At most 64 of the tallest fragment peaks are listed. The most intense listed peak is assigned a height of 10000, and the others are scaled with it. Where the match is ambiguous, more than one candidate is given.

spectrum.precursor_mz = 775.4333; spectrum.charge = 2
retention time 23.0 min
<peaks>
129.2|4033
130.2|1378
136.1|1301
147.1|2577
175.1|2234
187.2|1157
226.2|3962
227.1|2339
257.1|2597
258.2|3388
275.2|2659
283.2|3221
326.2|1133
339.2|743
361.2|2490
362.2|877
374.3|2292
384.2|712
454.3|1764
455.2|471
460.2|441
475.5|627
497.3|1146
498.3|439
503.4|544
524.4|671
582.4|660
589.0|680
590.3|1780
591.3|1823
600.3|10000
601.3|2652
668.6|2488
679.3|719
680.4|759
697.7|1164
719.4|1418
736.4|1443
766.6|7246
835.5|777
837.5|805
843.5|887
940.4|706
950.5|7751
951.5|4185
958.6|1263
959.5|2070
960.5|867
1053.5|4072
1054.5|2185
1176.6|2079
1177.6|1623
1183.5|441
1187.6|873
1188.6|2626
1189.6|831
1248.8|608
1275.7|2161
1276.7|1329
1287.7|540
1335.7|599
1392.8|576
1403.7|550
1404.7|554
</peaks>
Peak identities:
| m/z | ion |
|---|---|
| 147.1 | y1+ +K |
| 275.2 | y2+ +Q |
| 374.3 | y3+ +V |
| 503.4 | y4+ +E |
| 600.3 | y5+ +P |
| 843.5 | y7+ +QD |
| 1053.5 | y9+ +PL |
| 591.3 | y10++ +K |
| 1335.7 | y12+ +GP |
| 668.6 | y12++ |
| 719.4 | y13++ +T |
| 497.3 | b5+ |
| 835.5 | b8+ +PLQ |
| 950.5 | b9+ +D |
| 524.4 | b10++ +P |
| 1176.6 | b11+ +E |
| 589.0 | b11++ |
| 1275.7 | b12+ +V |
| 1403.7 | b13+ +Q |
| 129.2 | y1-H2O+ |
| 257.1 | y2-H2O+ |
| 187.2 | a2+ |
| 766.6 | precursor-H2O++ |
| 498.3 | b5+ iso1 |
| 601.3 | y5+ iso1 |
| 951.5 | b9+ iso1 |
| 1054.5 | y9+ iso1 |
| 1177.6 | b11+ iso1 |
| 1276.7 | b12+ iso1 |
| 1404.7 | b13+ iso1 |
Putative peptide: ITGPKPLQDPEVQK
Confidence in the match: almost certain
Runners-up: none
Chemical formula: C69H116N18O22
Theoretical neutral mass: 1548.8512 Da
Precursor error: +0.6 ppm
Explained intensity: 61%
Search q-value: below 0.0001
Protein: Rho guanine nucleotide exchange factor 11 (ARHGEF11, O15085)
Measured neutral mass: 1548.852 Da
Order not fixed by the main ion series: G3-P4, P6-L7

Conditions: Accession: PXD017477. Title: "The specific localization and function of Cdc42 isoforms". The material is from Homo sapiens. Sample details: strain: HEK; material: cell lysate; extract: GFP-Trap immunoprecipitation, on-bead trypsin/LysC digest; time: 2 days after transfection. The peptides result from digestion with trypsin. Fragmentation was carried out by HCD, with Orbitrap Fusion as the instrument. Fragment tolerance: 0.5 m/z.